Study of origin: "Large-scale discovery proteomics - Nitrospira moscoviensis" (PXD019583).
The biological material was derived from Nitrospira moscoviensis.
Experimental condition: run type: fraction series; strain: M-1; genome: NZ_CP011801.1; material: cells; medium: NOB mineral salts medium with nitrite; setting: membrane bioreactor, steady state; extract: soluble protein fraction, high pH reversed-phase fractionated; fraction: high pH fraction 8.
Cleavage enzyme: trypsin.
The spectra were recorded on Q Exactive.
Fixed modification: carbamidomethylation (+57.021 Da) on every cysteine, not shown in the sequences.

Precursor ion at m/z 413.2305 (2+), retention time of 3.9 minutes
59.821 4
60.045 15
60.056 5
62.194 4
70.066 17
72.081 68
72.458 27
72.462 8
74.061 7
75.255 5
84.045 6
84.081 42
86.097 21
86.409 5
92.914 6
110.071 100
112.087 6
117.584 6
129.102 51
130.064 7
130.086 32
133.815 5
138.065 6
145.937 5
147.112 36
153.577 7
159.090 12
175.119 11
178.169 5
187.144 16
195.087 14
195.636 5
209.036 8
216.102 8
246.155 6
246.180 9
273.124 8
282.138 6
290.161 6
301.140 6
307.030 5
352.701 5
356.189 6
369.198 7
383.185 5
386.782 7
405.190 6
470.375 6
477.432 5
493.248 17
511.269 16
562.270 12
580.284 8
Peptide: HGLNASVK, 99%
Mods: none
Formula: C35H60N12O11
Share of listed intensity explained: 61%
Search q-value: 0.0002
From protein: Putative nitrate ABC transporter, nitrate binding protein NrtA (NITMOv2_1271, A0A0K2GA00)
Residues: 130-137
Protein's organism: Nitrospira moscoviensis
Precursor neutral mass: 824.446 Da
Peak annotations: 110.071 -> immonium H; 72.081 -> immonium V; 129.102 -> y_1-H2O; 84.081 -> immonium K-NH3; 147.112 -> y_1; 130.086 -> y_1-NH3; 86.097 -> immonium L/I; 493.248 -> b_5; 60.045 -> immonium S; 195.087 -> b_2; 562.270 -> b_6-H2O; 246.180 -> y_2; 580.284 -> b_6; 356.189 -> GLNA internal; 405.190 -> b_4-NH3; 290.161 -> b_3-H2O